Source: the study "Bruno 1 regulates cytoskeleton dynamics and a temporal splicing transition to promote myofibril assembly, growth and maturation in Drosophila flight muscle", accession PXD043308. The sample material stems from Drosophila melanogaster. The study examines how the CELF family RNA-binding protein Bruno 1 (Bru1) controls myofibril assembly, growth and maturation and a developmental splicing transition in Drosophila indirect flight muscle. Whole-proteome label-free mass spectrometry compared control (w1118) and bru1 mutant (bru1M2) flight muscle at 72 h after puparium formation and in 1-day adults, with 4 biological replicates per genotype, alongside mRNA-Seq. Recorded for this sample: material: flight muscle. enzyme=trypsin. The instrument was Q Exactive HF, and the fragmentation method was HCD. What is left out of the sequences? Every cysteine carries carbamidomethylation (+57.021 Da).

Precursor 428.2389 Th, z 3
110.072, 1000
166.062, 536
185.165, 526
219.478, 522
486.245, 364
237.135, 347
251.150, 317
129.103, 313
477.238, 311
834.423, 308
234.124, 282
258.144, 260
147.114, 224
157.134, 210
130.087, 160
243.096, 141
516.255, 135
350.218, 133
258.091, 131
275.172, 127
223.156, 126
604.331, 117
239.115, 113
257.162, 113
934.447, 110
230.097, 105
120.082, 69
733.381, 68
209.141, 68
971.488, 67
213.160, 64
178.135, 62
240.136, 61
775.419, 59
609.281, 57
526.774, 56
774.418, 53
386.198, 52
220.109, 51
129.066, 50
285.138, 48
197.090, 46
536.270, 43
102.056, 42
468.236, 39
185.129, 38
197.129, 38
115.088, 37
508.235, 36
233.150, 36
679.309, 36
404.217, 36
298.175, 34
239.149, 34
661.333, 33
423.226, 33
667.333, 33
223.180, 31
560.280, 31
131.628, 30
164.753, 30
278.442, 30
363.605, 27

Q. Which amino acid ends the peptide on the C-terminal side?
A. Lysine [K].

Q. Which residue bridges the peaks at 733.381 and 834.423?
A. It works out to 101.042, which fits threonine (T) (residue mass 101.048).

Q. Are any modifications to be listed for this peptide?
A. No reportable modification.

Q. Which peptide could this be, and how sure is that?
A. VLVHTESLEQK [high, 99%]

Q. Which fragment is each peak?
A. imm. E 102.06 | imm. H 110.07 | y(1)-H2O 129.10 | y(1)-NH3 130.09 | y(1) 147.11 | a(2) 185.17 | internal VH-CO 209.14 | b(2) 213.16 | internal VH 237.14 | internal HT 239.12 | y(2)-H2O 257.16 | y(2)-NH3 258.14 | y(2) 275.17 | internal LVH 350.22 | y(3)-H2O 386.20 | y(3) 404.22 | y(8)-H2O^2 477.24 | y(8)^2 486.25 | y(9)-H2O^2 526.77 | y(5) 604.33 | y(6) 733.38 | y(7) 834.42 | y(8) 971.49
Looks chimeric with: IHPCLTHFEK [z=3] - b(2) 251.15 | y(3) 423.23 | b(4) 508.24 | y(5) 661.33 | y(6) 774.42 | y(7) 934.45